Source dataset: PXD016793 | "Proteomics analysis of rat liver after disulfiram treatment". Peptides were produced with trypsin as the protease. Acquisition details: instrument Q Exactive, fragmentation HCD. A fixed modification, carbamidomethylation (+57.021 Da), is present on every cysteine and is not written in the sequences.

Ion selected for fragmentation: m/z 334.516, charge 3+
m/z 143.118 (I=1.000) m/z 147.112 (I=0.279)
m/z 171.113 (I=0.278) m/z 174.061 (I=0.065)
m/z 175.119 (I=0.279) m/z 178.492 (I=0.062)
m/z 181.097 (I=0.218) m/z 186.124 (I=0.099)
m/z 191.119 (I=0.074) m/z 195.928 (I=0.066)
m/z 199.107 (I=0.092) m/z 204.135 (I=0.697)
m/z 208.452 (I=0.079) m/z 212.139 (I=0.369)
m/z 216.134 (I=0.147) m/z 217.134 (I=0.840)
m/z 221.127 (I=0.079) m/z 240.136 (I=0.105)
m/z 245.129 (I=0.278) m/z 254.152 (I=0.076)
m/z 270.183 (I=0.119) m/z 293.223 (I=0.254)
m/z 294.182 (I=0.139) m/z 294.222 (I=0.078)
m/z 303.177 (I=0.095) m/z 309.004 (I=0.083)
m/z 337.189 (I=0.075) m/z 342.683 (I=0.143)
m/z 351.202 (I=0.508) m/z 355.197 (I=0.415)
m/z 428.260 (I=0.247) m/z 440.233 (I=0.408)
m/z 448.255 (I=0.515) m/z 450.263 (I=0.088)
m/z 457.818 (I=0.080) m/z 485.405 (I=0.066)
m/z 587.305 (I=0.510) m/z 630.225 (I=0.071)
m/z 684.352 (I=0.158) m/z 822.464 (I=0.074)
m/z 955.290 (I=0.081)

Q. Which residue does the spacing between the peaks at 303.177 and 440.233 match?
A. Difference 137.056, in line with histidine (H) (residue mass 137.059).

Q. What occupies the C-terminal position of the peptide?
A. Arginine (R)

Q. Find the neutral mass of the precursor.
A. 1000.526 Da, where the mass equals 3 times (m/z − 1.00728).

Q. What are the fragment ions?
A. a2 at 143.118, y4 at 587.305, y3 at 440.233, y1 at 175.119, b2 at 171.113, y5 at 684.352, y5²⁺ at 342.683, y2 at 303.177

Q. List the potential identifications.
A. GLFPFHQR (confidence 0.99)

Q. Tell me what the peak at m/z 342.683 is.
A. The ion y5²⁺ gives the peak at m/z 342.683; it corresponds to the last 5 residues (PFHQR), charge 2+.